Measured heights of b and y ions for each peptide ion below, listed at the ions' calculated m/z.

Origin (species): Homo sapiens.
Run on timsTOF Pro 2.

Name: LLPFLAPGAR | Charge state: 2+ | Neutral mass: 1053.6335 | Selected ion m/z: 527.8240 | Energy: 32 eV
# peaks
m/z: 227.175; intensity: 22; ion: b2
m/z: 303.178; intensity: 26; ion: y3
m/z: 400.230; intensity: 43; ion: y4
m/z: 471.267; intensity: 26; ion: y5
m/z: 584.352; intensity: 43; ion: y6
m/z: 731.420; intensity: 48; ion: y7
m/z: 828.473; intensity: 100; ion: y8
m/z: 941.557; intensity: 17; ion: y9

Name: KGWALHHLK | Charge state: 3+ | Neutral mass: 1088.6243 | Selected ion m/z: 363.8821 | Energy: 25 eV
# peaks
m/z: 397.256; intensity: 95; ion: y3
m/z: 443.240; intensity: 49; ion: b4
m/z: 481.272; intensity: 74; ion: y8²⁺
m/z: 647.399; intensity: 100; ion: y5
m/z: 693.383; intensity: 58; ion: b6
m/z: 718.436; intensity: 41; ion: y6
m/z: 830.442; intensity: 26; ion: b7

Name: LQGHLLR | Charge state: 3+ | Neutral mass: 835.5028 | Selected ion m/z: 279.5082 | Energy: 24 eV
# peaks
m/z: 269.677; intensity: 77; ion: y4²⁺
m/z: 288.203; intensity: 53; ion: y2
m/z: 401.287; intensity: 100; ion: y3
m/z: 436.230; intensity: 25; ion: b4
m/z: 538.346; intensity: 39; ion: y4
m/z: 595.367; intensity: 36; ion: y5

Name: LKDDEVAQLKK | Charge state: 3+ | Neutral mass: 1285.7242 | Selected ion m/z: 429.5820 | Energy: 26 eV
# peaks
m/z: 242.186; intensity: 26; ion: b2
m/z: 301.145; intensity: 65; ion: b5²⁺
m/z: 388.292; intensity: 20; ion: y3
m/z: 408.253; intensity: 58; ion: y7²⁺
m/z: 472.240; intensity: 34; ion: b4
m/z: 516.350; intensity: 45; ion: y4
m/z: 523.280; intensity: 32; ion: y9²⁺
m/z: 587.327; intensity: 100; ion: y10²⁺
m/z: 587.388; intensity: 54; ion: y5
m/z: 601.283; intensity: 22; ion: b5
m/z: 686.456; intensity: 28; ion: y6
m/z: 700.351; intensity: 28; ion: b6
m/z: 771.388; intensity: 40; ion: b7
m/z: 815.499; intensity: 34; ion: y7
m/z: 899.447; intensity: 32; ion: b8
m/z: 930.525; intensity: 10; ion: y8
m/z: 1045.552; intensity: 47; ion: y9

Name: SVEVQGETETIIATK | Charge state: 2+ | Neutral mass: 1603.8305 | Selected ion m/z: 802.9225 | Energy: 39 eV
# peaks
m/z: 316.150; intensity: 100; ion: b3
m/z: 319.198; intensity: 47; ion: y3
m/z: 415.219; intensity: 57; ion: b4
m/z: 432.282; intensity: 33; ion: y4
m/z: 543.277; intensity: 42; ion: b5
m/z: 545.366; intensity: 31; ion: y5
m/z: 600.299; intensity: 28; ion: b6
m/z: 646.413; intensity: 26; ion: y6
m/z: 729.341; intensity: 50; ion: b7
m/z: 775.456; intensity: 13; ion: y7
m/z: 876.504; intensity: 57; ion: y8
m/z: 1005.546; intensity: 17; ion: y9
m/z: 1062.568; intensity: 77; ion: y10
m/z: 1190.626; intensity: 62; ion: y11
m/z: 1286.647; intensity: 16; ion: b12
m/z: 1289.695; intensity: 18; ion: y12

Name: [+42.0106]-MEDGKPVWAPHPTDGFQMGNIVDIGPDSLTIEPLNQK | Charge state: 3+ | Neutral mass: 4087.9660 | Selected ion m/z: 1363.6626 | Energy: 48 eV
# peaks
m/z: 300.179; intensity: 10; ion: y5²⁺
m/z: 599.351; intensity: 66; ion: y5
m/z: 728.394; intensity: 100; ion: y6
m/z: 802.364; intensity: 62; ion: b14²⁺
m/z: 942.525; intensity: 40; ion: y8
m/z: 985.445; intensity: 30; ion: b8
m/z: 1524.827; intensity: 46; ion: y14

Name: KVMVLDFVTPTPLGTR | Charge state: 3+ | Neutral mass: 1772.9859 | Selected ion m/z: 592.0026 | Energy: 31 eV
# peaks
m/z: 272.166; intensity: 21; ion: y5²⁺
m/z: 333.188; intensity: 23; ion: y3
m/z: 343.699; intensity: 19; ion: b6²⁺
m/z: 371.216; intensity: 54; ion: y7²⁺
m/z: 421.740; intensity: 18; ion: y8²⁺
m/z: 446.272; intensity: 17; ion: y4
m/z: 458.280; intensity: 10; ion: b4
m/z: 466.767; intensity: 15; ion: b8²⁺
m/z: 517.291; intensity: 28; ion: b9²⁺
m/z: 543.325; intensity: 40; ion: y5
m/z: 571.364; intensity: 15; ion: b5
m/z: 644.373; intensity: 36; ion: y6
m/z: 686.391; intensity: 32; ion: b6
m/z: 741.425; intensity: 100; ion: y7
m/z: 800.444; intensity: 18; ion: b15²⁺
m/z: 833.459; intensity: 20; ion: b7
m/z: 842.473; intensity: 46; ion: y8
m/z: 932.527; intensity: 21; ion: b8
m/z: 941.541; intensity: 9; ion: y9
m/z: 1033.575; intensity: 11; ion: b9

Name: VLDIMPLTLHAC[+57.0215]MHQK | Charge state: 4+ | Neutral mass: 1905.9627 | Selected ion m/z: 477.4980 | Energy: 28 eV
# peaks
m/z: 328.187; intensity: 74; ion: b3
m/z: 412.230; intensity: 57; ion: y3
m/z: 456.202; intensity: 67; ion: y7²⁺
m/z: 512.744; intensity: 41; ion: y8²⁺
m/z: 563.268; intensity: 32; ion: y9²⁺
m/z: 572.311; intensity: 32; ion: b5
m/z: 619.810; intensity: 49; ion: y10²⁺
m/z: 668.337; intensity: 100; ion: y11²⁺
m/z: 669.364; intensity: 47; ion: b6
m/z: 703.301; intensity: 38; ion: y5
m/z: 774.339; intensity: 31; ion: y6
m/z: 911.397; intensity: 57; ion: y7
m/z: 1024.482; intensity: 6; ion: y8
m/z: 1238.613; intensity: 21; ion: y10

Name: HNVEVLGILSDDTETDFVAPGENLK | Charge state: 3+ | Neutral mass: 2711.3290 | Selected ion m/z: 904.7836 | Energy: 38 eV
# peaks
m/z: 374.240; intensity: 35; ion: y3
m/z: 480.220; intensity: 37; ion: b4
m/z: 488.285; intensity: 45; ion: b9²⁺
m/z: 531.801; intensity: 5; ion: b10²⁺
m/z: 560.304; intensity: 22; ion: y5
m/z: 579.289; intensity: 49; ion: b5
m/z: 595.806; intensity: 52; ion: y11²⁺
m/z: 657.357; intensity: 100; ion: y6
m/z: 692.373; intensity: 53; ion: b6
m/z: 697.352; intensity: 30; ion: b13²⁺
m/z: 728.394; intensity: 79; ion: y7
m/z: 749.394; intensity: 35; ion: b7
m/z: 761.873; intensity: 59; ion: b14²⁺
m/z: 768.365; intensity: 49; ion: y14²⁺
m/z: 812.397; intensity: 51; ion: b15²⁺
m/z: 827.462; intensity: 35; ion: y8
m/z: 862.478; intensity: 30; ion: b8
m/z: 869.910; intensity: 55; ion: b16²⁺
m/z: 943.444; intensity: 38; ion: b17²⁺
m/z: 974.531; intensity: 35; ion: y9
m/z: 975.562; intensity: 19; ion: b9
m/z: 1028.497; intensity: 42; ion: b19²⁺
m/z: 1062.594; intensity: 21; ion: b10
m/z: 1067.531; intensity: 51; ion: y20²⁺
m/z: 1089.557; intensity: 18; ion: y10
m/z: 1190.605; intensity: 26; ion: y11
m/z: 1292.648; intensity: 30; ion: b12
m/z: 1522.738; intensity: 26; ion: b14

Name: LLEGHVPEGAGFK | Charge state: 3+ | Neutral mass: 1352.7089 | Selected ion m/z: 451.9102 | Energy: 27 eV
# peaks
m/z: 351.203; intensity: 71; ion: y3
m/z: 353.182; intensity: 81; ion: y7²⁺
m/z: 471.246; intensity: 67; ion: y9²⁺
m/z: 499.756; intensity: 100; ion: y10²⁺
m/z: 550.298; intensity: 55; ion: b5
m/z: 564.278; intensity: 76; ion: y11²⁺
m/z: 608.304; intensity: 57; ion: y6
m/z: 620.820; intensity: 51; ion: y12²⁺
m/z: 705.357; intensity: 98; ion: y7
m/z: 804.425; intensity: 63; ion: y8

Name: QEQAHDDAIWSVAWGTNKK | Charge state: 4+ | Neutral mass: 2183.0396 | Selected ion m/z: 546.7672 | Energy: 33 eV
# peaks
m/z: 275.208; intensity: 48; ion: y2
m/z: 367.203; intensity: 67; ion: y6²⁺
m/z: 389.251; intensity: 54; ion: y3
m/z: 452.256; intensity: 54; ion: y8²⁺
m/z: 495.772; intensity: 100; ion: y9²⁺
m/z: 547.320; intensity: 51; ion: y5
m/z: 641.278; intensity: 68; ion: b11²⁺
m/z: 709.290; intensity: 46; ion: b6
m/z: 726.331; intensity: 40; ion: b13²⁺
m/z: 733.399; intensity: 12; ion: y6
m/z: 804.436; intensity: 70; ion: y7
m/z: 895.354; intensity: 37; ion: b8
m/z: 903.505; intensity: 45; ion: y8
m/z: 990.537; intensity: 32; ion: y9
m/z: 1008.438; intensity: 64; ion: b9
m/z: 1360.737; intensity: 5; ion: y12